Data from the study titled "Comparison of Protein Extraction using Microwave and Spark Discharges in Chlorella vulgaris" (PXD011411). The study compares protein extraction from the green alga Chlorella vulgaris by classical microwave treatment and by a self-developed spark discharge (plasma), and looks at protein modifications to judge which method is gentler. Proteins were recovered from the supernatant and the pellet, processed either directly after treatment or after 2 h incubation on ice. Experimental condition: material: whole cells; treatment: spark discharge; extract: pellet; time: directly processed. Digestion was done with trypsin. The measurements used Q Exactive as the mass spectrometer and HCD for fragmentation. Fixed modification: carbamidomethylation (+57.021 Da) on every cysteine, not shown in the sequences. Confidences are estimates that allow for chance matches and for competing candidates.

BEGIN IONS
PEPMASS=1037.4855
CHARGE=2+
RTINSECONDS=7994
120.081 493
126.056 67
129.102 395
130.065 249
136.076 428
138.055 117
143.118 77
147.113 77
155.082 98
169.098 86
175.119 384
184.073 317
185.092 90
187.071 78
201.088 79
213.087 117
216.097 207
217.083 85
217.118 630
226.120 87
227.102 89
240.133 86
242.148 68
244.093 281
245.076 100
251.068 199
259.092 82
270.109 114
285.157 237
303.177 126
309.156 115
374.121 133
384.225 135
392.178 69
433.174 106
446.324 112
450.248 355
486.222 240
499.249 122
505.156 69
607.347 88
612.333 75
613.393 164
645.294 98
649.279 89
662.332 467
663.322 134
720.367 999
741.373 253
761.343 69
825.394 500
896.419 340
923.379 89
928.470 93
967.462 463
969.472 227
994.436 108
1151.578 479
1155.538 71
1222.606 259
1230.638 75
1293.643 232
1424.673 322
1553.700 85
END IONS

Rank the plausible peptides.
LYDEEMAAIAAAYPDQFR
Chance of being right: 98%

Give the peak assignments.
175.12 [y1], 450.25 [y3], 662.33 [y5], 825.39 [y6], 896.42 [y7], 967.46 [y8], 1151.58 [y10], 1222.61 [y11], 1293.64 [y12], 1424.67 [y13], 392.18 [b3], 923.38 [b8], 645.29 [y5-NH3], 505.16 [int DEEM], 120.08 [F immonium], 136.08 [Y immonium]